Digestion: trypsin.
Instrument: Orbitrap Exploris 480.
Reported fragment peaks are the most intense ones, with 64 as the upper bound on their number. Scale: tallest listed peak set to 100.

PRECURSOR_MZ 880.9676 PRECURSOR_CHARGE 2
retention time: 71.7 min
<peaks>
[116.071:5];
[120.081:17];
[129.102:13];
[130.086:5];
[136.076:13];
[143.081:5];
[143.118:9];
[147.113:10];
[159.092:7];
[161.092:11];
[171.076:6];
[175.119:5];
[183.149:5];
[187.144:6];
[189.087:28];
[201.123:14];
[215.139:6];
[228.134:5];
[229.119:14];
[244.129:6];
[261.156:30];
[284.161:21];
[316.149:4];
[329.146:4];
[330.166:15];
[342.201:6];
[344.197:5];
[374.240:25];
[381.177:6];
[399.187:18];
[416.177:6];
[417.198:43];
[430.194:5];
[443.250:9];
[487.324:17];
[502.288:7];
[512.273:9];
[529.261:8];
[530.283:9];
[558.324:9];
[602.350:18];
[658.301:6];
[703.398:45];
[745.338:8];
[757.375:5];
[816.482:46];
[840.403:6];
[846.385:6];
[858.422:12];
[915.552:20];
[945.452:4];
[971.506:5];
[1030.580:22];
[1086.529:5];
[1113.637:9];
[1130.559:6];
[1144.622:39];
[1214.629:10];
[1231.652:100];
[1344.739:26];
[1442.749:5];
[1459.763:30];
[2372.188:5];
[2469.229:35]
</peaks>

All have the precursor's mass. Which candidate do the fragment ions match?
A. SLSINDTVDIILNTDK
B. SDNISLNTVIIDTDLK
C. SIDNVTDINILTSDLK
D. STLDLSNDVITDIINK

Answer: D
In terms of matched b and y ions, the counts are 6 for A, 2 for B, 7 for C and 18 for D.

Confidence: confident, 99%
Assigned peaks: 147.11 is y1 | 261.16 is y2 | 374.24 is y3 | 487.32 is y4 | 602.35 is y5 | 703.40 is y6 | 816.48 is y7 | 915.55 is y8 | 1030.58 is y9 | 1144.62 is y10 | 1231.65 is y11 | 1344.74 is y12 | 1459.76 is y13 | 189.09 is b2 | 417.20 is b4 | 530.28 is b5 | 846.39 is b8 | 945.45 is b9 | 129.10 is y1-H2O | 130.09 is y1-NH3 | 244.13 is y2-NH3 | 1214.63 is y11-NH3 | 1442.75 is y13-NH3 | 171.08 is b2-H2O | 284.16 is b3-H2O | 399.19 is b4-H2O | 512.27 is b5-H2O | 161.09 is a2 | 502.29 is a5 | 187.14 is int TL-CO | 201.12 is int LS | 215.14 is int TL | 228.13 is int IN | 229.12 is int LD | 316.15 is int DLS | 329.15 is int NDV | 330.17 is int TLD | 342.20 is int LDL | 416.18 is int SNDV | 430.19 is int DLSN | 443.25 is int TLDL